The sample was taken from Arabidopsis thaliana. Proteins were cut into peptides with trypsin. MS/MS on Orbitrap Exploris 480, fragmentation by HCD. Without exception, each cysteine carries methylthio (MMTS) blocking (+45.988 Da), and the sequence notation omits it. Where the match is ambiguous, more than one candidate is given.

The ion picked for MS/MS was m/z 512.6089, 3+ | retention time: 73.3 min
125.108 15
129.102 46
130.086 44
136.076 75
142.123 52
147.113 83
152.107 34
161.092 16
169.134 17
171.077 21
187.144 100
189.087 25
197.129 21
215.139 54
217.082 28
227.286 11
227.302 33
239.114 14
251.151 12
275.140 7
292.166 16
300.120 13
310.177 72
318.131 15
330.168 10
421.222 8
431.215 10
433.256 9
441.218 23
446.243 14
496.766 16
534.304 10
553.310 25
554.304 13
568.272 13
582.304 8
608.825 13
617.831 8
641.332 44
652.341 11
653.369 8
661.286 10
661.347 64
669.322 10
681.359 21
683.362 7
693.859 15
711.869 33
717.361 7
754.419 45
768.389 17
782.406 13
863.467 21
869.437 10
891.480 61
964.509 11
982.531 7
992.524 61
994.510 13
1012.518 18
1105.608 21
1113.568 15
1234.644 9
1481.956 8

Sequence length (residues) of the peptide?
A total of 13 residues.

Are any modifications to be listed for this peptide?
Modifications to report: none.

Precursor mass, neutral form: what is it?
1534.805 Da, found by subtracting 1.00728 from the m/z and multiplying the difference by 3.

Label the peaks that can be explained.
147.113  y1
310.177  y2
441.218  y3
554.304  y4
641.332  y5
754.419  y6
891.480  y7
446.243  y7(2+)
992.524  y8
496.766  y8(2+)
1105.608  y9
553.310  y9(2+)
1234.644  y10
617.831  y10(2+)
661.347  y11(2+)
711.869  y12(2+)
215.139  b2
431.215  b4
782.406  b7
982.531  b9
129.102  y1-H2O
130.086  y1-NH3
292.166  y2-H2O
608.825  y10-H2O(2+)
652.341  y11-H2O(2+)
197.129  b2-H2O
964.509  b9-H2O
187.144  a2
161.092  int. TS-CO
171.077  int. TS-H2O
189.087  int. TS
217.082  int. SE
239.114  int. TH
251.151  int. HL
300.120  int. TSE-H2O
318.131  int. TSE
330.168  int. SEL
136.076  immonium Y

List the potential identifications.
1. LTSELTHLSIMYK, probability 99%

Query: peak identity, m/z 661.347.
The ion y11(2+) accounts for m/z 661.347: the last 11 residues (SELTHLSIMYK), charge 2+.

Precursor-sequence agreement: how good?
The theoretical value, m/z 512.6094, yields a relative error of -1.1 ppm.

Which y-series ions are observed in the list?
y1, y2, y3, y4, y5, y6, y7, y8, y9, y10, y11 and y12.